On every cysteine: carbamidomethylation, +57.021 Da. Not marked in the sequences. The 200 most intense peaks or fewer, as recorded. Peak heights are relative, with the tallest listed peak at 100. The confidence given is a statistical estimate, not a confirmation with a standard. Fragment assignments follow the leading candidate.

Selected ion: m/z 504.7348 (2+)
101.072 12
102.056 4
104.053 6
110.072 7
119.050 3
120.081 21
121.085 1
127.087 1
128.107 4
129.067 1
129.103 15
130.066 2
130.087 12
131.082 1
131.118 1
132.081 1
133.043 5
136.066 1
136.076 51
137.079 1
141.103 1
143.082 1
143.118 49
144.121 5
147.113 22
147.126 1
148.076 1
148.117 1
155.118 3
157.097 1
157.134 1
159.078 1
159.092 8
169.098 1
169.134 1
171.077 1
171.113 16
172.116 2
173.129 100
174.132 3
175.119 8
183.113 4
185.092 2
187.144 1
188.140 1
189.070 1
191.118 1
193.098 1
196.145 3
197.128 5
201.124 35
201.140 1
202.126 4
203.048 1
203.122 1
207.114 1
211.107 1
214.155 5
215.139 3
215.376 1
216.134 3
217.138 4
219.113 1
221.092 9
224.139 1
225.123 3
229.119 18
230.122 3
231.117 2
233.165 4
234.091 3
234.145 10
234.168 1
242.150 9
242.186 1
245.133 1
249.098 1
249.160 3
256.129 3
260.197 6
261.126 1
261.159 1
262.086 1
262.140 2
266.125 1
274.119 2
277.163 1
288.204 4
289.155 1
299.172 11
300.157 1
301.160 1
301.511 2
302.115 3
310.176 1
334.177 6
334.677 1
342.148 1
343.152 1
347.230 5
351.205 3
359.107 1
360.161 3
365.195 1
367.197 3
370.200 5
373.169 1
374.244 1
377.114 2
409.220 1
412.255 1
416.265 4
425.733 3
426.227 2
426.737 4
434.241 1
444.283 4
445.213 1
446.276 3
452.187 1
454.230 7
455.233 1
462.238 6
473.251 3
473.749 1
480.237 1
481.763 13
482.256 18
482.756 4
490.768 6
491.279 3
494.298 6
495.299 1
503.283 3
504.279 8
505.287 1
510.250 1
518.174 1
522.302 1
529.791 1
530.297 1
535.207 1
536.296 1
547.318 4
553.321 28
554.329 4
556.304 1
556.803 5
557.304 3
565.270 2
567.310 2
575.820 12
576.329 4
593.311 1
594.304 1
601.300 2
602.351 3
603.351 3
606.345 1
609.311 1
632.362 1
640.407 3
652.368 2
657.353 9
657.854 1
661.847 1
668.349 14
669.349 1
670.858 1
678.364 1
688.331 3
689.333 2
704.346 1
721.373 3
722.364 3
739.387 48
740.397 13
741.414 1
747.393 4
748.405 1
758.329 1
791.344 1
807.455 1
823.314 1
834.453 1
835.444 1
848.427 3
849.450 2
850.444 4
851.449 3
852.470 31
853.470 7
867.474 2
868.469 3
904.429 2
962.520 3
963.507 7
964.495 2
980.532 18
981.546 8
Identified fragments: 147.11 -> y1; 260.20 -> y2; 446.28 -> y3; 632.36 -> y4; 747.39 -> y5; 848.43 -> y6; 262.09 -> b2; 377.11 -> b3; 129.10 -> y1-18; 130.09 -> y1-17; 242.19 -> y2-18; 365.20 -> y5-18^2; 359.11 -> b3-18; 133.04 -> a1; 234.09 -> a2; 159.09 -> W immonium; 148.12 -> y1 isotope
Top candidate: CTDWWLK
Confidence: 80%

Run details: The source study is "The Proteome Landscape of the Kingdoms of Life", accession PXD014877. The sample: organism: Gallus gallus; fraction: high-pH fraction 7. Protease for the digest: trypsin. The spectra come from Q Exactive, and fragmentation was by HCD.